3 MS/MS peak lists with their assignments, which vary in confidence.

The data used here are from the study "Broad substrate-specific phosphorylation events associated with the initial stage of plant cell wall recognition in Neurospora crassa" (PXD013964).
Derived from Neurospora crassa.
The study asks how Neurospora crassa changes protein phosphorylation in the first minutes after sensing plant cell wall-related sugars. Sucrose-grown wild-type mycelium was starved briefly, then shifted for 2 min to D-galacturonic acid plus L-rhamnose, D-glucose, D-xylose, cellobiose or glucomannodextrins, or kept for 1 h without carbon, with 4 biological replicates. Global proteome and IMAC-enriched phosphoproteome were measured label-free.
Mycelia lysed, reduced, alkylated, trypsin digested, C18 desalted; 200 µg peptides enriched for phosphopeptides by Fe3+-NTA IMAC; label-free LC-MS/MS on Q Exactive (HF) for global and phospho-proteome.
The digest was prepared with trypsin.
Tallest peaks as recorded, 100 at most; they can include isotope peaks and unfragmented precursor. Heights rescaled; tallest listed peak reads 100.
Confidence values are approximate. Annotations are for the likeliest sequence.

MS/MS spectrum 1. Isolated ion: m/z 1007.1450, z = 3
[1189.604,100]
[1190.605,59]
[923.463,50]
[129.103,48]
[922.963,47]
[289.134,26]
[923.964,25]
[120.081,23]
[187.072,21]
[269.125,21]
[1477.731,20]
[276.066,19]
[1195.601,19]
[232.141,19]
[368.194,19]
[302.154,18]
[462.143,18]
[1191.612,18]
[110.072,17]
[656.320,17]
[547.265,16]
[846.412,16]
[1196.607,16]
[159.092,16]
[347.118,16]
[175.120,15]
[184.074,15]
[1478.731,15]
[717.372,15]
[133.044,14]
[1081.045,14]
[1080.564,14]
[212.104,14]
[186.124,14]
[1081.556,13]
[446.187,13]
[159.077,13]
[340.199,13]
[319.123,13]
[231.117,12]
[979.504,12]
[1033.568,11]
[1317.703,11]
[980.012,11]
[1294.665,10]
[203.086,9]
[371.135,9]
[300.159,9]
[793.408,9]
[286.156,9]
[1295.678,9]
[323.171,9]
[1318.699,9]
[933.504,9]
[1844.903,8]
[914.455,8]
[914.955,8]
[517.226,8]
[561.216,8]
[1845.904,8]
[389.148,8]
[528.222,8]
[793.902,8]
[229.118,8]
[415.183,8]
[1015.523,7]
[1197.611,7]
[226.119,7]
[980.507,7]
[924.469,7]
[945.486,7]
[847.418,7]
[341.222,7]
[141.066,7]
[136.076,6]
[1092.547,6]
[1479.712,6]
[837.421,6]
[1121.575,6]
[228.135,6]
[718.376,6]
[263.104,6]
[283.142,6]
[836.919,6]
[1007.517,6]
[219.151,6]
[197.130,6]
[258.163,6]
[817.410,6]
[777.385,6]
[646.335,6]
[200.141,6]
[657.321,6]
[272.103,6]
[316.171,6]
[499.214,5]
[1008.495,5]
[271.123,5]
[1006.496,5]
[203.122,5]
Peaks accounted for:
  175.120 y1 +R
  232.141 y2 +G
  547.265 y4 +WE
  646.335 y5 +V
  717.372 y6 +A
  846.412 y7 +E
  945.486 y8 +V
  1092.547 y9 +F
  1189.604 y10 +P
  1317.703 y11 +K
  1477.731 y12 +C(cam)
  817.410 y14²⁺ +GV
  1844.903 y16 +PN
  922.963 y16²⁺
  979.504 y17²⁺ +L
  187.072 b2 +GE
  300.159 b3 +I
  415.183 b4 +D
  914.455 y16-NH3²⁺
  1121.575 y20-NH3²⁺
  159.077 a2
  269.125 internal-PNG
  302.154 internal-VMA
  316.171 internal-MAL
  368.194 internal-PNGV
  389.148 internal-IDC(cam)
  446.187 internal-C(cam)WV
  462.143 internal-DC(cam)W
  528.222 internal-PNGVC(cam)
  561.216 internal-DC(cam)WV
  656.320 internal-PNGVC(cam)K
  120.081 immonium F
  133.044 immonium C(cam)
  159.092 immonium W
  657.321 internal-PNGVC(cam)K 13C
  718.376 y6 13C
  847.418 y7 13C
  914.955 y16-NH3²⁺ 13C
  923.463 y16²⁺ 13C
  923.964 y16²⁺ 13C2
  924.469 y16²⁺ 13C3
  980.012 y17²⁺ 13C
  980.507 y17²⁺ 13C2
  1190.605 y10 13C
  1191.612 y10 13C2
  1318.699 y11 13C
  1478.731 y12 13C
  1845.904 y16 13C
First choice: GEIDC(cam)WVMALPNGVC(cam)KPFVEAVWEGR
Est. probability: 0.99
Could also be: none

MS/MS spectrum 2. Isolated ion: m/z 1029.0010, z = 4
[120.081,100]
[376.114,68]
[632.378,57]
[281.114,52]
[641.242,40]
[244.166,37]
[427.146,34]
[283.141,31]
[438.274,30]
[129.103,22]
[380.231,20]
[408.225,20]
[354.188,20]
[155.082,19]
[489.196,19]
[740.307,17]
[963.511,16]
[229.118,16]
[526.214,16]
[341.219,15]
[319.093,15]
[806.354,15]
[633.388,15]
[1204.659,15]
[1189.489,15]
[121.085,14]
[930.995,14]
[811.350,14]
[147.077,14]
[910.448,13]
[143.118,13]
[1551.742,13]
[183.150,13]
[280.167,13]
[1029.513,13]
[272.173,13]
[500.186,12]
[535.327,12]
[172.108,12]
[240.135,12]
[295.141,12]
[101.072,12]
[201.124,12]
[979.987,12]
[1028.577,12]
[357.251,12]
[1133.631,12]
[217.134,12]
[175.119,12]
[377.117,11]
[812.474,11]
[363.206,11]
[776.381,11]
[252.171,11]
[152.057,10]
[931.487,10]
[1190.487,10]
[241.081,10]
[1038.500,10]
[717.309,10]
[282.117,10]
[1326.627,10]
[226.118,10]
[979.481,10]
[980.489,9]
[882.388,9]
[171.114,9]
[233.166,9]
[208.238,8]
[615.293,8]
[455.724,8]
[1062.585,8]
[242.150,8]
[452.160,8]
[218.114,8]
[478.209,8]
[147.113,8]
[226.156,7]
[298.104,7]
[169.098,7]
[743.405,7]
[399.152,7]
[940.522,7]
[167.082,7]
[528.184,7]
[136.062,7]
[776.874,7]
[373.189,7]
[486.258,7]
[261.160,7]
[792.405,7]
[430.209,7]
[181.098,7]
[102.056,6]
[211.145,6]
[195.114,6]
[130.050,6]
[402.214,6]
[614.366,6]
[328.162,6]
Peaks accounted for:
  147.113 y1 +K
  244.166 y2 +P
  341.219 y3 +P
  171.114 y3²⁺
  438.274 y4 +P
  535.327 y5 +P
  632.378 y6 +P
  910.448 y8 +PT(ph)
  455.724 y8²⁺
  1038.500 y10 +GA
  979.481 y19²⁺
  452.160 b3 +RNT(ph)
  806.354 b7
  129.103 y1-H2O
  226.156 y2-H2O
  812.474 y8-H3PO4
  940.522 y10-H3PO4
  354.188 b3-H3PO4
  717.309 b6-H2O
  226.118 internal-PAG
  242.150 internal-GIA
  283.141 internal-PGQ
  363.206 internal-PPPA
  373.189 internal-PFQ
  430.209 internal-FPGQ
  101.072 immonium Q
  120.081 immonium F
  121.085 immonium F 13C
  979.987 y19²⁺ 13C
  980.489 y19²⁺ 13C2
First choice: RNT(ph)PSVAPLTSPFPGQPGIASPPPAGPFQQGAPT(ph)PPPPPK
Est. probability: 0.85
Could also be: none

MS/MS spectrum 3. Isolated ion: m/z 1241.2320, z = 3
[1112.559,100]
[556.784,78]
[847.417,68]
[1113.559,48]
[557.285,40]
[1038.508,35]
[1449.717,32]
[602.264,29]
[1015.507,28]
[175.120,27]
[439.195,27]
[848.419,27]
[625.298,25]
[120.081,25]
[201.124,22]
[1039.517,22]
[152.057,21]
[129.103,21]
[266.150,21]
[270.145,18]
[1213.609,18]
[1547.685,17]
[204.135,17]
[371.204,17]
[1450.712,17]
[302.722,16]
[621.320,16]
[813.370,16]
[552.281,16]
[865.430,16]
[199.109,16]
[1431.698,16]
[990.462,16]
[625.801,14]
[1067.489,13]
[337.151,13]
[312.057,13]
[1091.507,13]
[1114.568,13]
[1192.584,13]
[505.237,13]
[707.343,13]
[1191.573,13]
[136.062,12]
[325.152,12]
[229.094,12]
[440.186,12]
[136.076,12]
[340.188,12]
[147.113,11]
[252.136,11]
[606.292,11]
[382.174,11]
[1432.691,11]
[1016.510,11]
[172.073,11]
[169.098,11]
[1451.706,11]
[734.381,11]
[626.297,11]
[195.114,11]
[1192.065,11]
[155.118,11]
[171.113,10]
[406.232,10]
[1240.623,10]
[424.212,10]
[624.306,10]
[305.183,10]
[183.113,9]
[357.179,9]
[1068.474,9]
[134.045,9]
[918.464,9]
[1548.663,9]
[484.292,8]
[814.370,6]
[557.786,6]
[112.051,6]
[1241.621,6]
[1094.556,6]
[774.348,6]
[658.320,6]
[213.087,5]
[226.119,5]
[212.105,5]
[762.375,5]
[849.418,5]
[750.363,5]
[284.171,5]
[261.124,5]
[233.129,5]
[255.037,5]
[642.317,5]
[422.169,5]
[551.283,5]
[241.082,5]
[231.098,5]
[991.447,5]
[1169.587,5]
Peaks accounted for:
  147.113 y1 +K
  204.135 y2 +G
  305.183 y3 +T
  406.232 y4 +T
  621.320 y6 +SQ
  750.363 y7 +E
  847.417 y8 +P
  424.212 y8²⁺
  1015.507 y10 +PA
  1112.559 y11 +P
  556.784 y11²⁺
  1213.609 y12 +T
  129.103 y1-H2O
  1094.556 y11-H2O
  252.136 internal-PTA-H2O
  266.150 internal-PPA
  270.145 internal-PTA
  120.081 immonium F
  557.285 y11²⁺ 13C
  557.786 y11²⁺ 13C2
  848.419 y8 13C
  849.418 y8 13C2
  1016.510 y10 13C
  1113.559 y11 13C
  1114.568 y11 13C2
First choice: ALPTSS(ph)PTATTTTSSADFSSSLSTETPPAPESQTTGK
Est. probability: 0.40
Could also be: ALPTS(ph)SPTATTTTSSADFSSSLSTETPPAPESQTTGK (confidence 0.10); ALPTSSPTATTTTSSADFSSSLS(ph)TETPPAPESQTTGK (confidence 0.05)
Same sequence; the site is what is uncertain.